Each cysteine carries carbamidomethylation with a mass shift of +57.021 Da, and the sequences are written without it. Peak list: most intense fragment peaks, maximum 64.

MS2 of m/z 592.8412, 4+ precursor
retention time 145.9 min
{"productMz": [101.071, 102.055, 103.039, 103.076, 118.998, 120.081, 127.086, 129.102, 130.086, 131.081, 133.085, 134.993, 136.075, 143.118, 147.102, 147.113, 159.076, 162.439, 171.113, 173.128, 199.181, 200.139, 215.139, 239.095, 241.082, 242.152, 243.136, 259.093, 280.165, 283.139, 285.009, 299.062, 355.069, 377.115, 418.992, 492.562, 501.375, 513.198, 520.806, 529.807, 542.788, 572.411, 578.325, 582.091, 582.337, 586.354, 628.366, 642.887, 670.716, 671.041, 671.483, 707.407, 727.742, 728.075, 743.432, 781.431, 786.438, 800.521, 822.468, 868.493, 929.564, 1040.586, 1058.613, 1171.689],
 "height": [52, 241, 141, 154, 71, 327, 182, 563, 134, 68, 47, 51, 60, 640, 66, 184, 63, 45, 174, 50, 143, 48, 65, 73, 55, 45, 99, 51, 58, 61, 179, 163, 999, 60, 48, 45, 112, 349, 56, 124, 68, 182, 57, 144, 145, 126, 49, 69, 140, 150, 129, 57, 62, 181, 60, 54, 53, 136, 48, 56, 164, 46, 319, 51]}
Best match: [Carbamyl]-GLKQQKASAELIEEEVAKLLK (confidence 95%)
PTMs: carbamylation on the N-terminus
Calculated mass: 2367.3373 Da
Precursor error: -0.7 ppm
Share of listed intensity explained: 33%
Source protein: Histidine--tRNA ligase, cytoplasmic (HARS1, P12081)
Species: Homo sapiens
Stretches of unproven order: G1-A7, S8-A9, K18-L20
Peak assignments:
ion	m/z
y1	147.113
y4	501.375
y5	572.411
y6	671.483
y7	800.521
y8	929.564
y9	1058.613
y9++	529.807
y10	1171.689
y10++	586.354
y11++	642.887
y12++	707.407
y14++	786.438
b10++	542.788
y1-H2O	129.102
y1-NH3	130.086
y9-H2O	1040.586
y9-H2O++	520.806
Imm-Q	101.071
Imm-E	102.055

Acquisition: Organism(s): Homo sapiens. Conditions of this sample: material: UPS1 protein standard spike-in; dose: 600 fmol UPS1; method: Q Exactive shotgun LC-MS/MS. The protease here was trypsin. The fragmentation method was HCD.